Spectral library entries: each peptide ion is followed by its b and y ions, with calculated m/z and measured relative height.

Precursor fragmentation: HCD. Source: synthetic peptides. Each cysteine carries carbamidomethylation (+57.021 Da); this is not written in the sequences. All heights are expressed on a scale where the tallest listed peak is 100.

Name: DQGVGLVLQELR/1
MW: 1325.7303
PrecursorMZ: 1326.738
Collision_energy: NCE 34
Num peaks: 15
175.119 97 y1
244.093 6 b2
288.203 100 y2
301.114 14 b3
400.183 7 b4
417.246 10 y3
457.204 6 b5
545.304 8 y4
570.288 23 b6
658.388 8 y5
669.357 24 b7
757.457 3 y6
782.441 6 b8
1083.652 3 y10
1211.711 25 y11

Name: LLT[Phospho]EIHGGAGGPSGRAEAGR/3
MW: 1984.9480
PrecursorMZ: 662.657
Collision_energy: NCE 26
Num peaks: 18
227.175 6 b2
303.178 3 y3
408.189 3 b3
450.736 1 y9^2
479.247 2 y10^2
507.757 5 y11^2
537.232 9 b4
543.276 2 y12^2
571.787 10 y13^2
600.297 53 y14^2
650.316 5 b5
668.827 100 y15^2
725.369 27 y16^2
787.375 8 b6
789.890 16 y17^2
842.396 3 b17^2
844.396 2 b7
880.397 4 y18^2

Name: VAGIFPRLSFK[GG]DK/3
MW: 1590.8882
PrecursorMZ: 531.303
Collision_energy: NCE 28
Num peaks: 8
147.113 2 y1
171.113 13 b2
228.134 4 b3
552.812 6 y8^2
626.346 22 y9^2
682.888 5 y10^2
711.399 100 y11^2
746.917 62 y12^2

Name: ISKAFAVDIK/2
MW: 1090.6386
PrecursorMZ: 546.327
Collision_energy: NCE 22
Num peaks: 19
147.113 14 y1
201.123 8 b2
260.197 100 y2
329.218 12 b3
375.224 8 y3
400.255 16 b4
446.269 61 y8^2
474.292 2 y4
489.785 54 y9^2
545.329 12 y5
547.324 8 b5
618.361 2 b6
692.398 27 y6
717.429 7 b7
763.435 49 y7
832.456 79 b8
891.530 15 y8
945.540 8 b9
978.562 10 y9

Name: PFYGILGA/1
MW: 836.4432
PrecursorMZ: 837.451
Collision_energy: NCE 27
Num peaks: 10
245.128 36 b2
260.160 8 y3
408.192 26 b3
430.266 3 y5
465.213 93 b4
578.297 100 b5
593.329 12 y6
691.381 61 b6
740.398 2 y7
748.403 10 b7

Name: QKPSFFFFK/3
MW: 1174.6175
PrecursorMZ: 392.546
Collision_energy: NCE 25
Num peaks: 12
147.113 32 y1
221.128 6 y3^2
294.181 59 y2
294.661 26 b5^2
368.195 4 b6^2
441.246 100 b4
460.239 20 y7^2
524.287 6 y8^2
588.314 84 b5
735.382 9 b6
822.419 8 y6
919.471 26 y7

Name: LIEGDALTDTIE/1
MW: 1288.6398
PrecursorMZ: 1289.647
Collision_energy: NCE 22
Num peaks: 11
578.267 6 y5
599.304 29 b6
691.351 12 y6
712.388 53 b7
762.388 8 y7
813.435 36 b8
928.462 58 b9
934.436 7 y9
1029.510 93 b10
1063.479 20 y10
1142.594 100 b11